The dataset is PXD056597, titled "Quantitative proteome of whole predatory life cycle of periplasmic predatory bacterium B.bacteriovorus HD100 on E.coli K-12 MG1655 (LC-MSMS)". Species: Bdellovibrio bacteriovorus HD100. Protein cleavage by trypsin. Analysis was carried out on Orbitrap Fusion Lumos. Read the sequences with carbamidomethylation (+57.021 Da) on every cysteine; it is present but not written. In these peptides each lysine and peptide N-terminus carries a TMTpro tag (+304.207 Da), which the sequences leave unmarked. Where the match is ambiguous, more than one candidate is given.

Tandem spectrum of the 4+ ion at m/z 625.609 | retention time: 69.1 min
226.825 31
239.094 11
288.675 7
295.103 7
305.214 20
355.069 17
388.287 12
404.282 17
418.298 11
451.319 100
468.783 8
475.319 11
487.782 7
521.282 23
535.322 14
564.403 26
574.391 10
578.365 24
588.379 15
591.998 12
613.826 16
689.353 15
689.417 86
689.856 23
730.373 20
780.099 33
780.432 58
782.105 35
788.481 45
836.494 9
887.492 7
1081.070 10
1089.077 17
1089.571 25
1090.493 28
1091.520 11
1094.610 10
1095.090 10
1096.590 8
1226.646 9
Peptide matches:
1. RDIQFFDKDFQK (90%)
Monoisotopic mass: 2498.4103 Da; Explained intensity: 20%; Protein match: Dipeptidyl anminopeptidase (Bd2519, Q6MK90); Location: 302-313; Species: Bdellovibrio bacteriovorus; Residues whose order the peaks leave open: R1-D2, I3-D7, K8-D9, F10-Q11
Explained peaks: {"451.319": "y1", "288.675": "b2^2", "1226.646": "b7", "613.826": "b7^2", "887.492": "b9^2", "591.998": "b9^3", "305.214": "whole tag"}
Likely also present: LGVDVYAVSTDTHFTHK, charge 4, m/z 625.34; its peaks: b2 475.319, b3 574.391, y2 588.379, b4 689.417, b5 788.481, y4 836.494